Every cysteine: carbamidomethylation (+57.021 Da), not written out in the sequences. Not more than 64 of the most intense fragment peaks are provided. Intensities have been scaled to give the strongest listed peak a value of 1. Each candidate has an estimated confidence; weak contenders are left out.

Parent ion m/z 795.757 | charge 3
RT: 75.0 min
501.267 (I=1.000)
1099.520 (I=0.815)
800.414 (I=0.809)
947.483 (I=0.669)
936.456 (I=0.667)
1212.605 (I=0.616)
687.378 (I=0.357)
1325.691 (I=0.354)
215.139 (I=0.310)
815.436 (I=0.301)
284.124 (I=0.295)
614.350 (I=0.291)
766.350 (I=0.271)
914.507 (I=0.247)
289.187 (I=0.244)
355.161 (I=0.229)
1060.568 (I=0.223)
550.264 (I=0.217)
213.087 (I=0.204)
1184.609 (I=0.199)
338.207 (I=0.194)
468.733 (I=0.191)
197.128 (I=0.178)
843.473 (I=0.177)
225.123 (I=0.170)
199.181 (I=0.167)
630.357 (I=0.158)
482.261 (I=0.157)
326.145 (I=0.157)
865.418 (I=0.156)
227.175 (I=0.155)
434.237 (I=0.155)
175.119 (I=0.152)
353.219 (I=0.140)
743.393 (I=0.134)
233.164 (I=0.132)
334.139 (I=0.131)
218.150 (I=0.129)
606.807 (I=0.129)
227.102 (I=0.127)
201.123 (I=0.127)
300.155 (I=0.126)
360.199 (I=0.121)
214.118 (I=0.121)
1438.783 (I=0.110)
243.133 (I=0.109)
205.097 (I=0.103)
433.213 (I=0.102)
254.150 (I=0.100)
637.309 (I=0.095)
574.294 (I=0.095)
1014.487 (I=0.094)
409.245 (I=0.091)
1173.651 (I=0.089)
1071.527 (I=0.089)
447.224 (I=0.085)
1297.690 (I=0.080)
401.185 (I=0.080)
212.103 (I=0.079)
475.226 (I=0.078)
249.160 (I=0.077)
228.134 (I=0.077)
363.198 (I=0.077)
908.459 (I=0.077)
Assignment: RFGFEEVAYLLLFGELPDAAK 99%
PTMs: none | Chemical formula: C114H169N25O31 | Bond coverage: 14 of 20 | Protein match: Citrate synthase (prpC_1, C7G7Y8) | Residues: 91-111 | Protein's organism: Roseburia intestinalis | Neutral mass: 2384.249 Da | Order not fixed by the main ion series: R1-E5, P17-D18, A20-K21
Annotated peaks: 501.27 y5+, 1099.52 b9+, 800.41 y8+, 947.48 y9+, 936.46 b8+, 1212.61 b10+, 1325.69 b11+, 215.14 internal EL-CO, 284.12 internal PDA, 614.35 y6+, 766.35 b6+, 289.19 y3+, 355.16 internal PDAA, 1060.57 y10+, 550.26 b9++, 213.09 internal PD, 1184.61 a10+, 468.73 b8++, 225.12 internal EL-H2O, 199.18 internal LL-CO, 865.42 b7+, 227.18 internal LL, 743.39 y7+, 334.14 internal GFE, 218.15 y2+, 606.81 b10++, 201.12 y2-NH3+, 300.16 internal EVA, 1438.78 b12+, 243.13 internal EL, 205.10 internal FG, 433.21 b7++, 637.31 b5+, 1173.65 y11+, 1071.53 a9+, 447.22 internal LFGE, 1297.69 a11+, 363.20 y7-H2O++, 908.46 a8+

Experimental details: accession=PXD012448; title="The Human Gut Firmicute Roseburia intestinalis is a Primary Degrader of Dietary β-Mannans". The sample was sourced from Roseburia intestinalis L1-82. Sample details: strain: L1-82; genome: PRJNA30005; medium: YCFA with 0.5% glucose; time: mid-exponential phase. The protease used was trypsin. Peptides were fragmented with HCD and the spectra were recorded on Q Exactive.